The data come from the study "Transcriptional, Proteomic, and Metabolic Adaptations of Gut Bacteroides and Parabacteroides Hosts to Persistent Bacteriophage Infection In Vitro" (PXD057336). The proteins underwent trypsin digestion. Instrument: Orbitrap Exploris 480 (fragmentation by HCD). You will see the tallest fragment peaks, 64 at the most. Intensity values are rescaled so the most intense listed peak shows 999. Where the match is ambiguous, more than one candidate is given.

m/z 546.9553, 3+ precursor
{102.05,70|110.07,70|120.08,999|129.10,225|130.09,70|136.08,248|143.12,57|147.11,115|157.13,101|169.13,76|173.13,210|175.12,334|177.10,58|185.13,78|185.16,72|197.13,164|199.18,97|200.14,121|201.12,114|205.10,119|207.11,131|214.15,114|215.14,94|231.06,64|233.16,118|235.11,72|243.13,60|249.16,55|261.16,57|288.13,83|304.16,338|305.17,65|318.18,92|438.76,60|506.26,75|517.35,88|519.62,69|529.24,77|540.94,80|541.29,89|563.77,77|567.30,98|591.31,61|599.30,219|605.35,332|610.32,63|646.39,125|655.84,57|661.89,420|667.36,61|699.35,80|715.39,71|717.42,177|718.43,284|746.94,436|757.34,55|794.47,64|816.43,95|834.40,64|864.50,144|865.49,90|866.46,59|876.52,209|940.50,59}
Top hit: QLSIADM[Oxidation]FAETIKR [99%]
Molecular formula: C71H119N19O23S
Theoretical neutral mass: 1637.8447 Da
Mass error: -0.4 ppm
Intensity explained: 36%
Backbone bonds with an ion: 10 of 13
Fragment matches: 175.12 [y(1)+], 517.35 [y(4)+], 646.39 [y(5)+], 717.42 [y(6)+], 864.50 [y(7)+], 506.26 [y(8)++], 563.77 [y(9)++], 599.30 [y(10)++], 655.84 [y(11)++], 699.35 [y(12)++], 200.14 [y(3)-NH3++], 567.30 [y(10)-CH4SO++], 667.36 [y(12)-CH4SO++], 610.32 [b(6)-H2O+], 757.34 [b(7)-H2O+], 214.15 [a(2)+], 540.94 [precursor-H2O+++], 541.29 [precursor-NH3+++], 102.05 [imm(E)], 120.08 [imm(F)]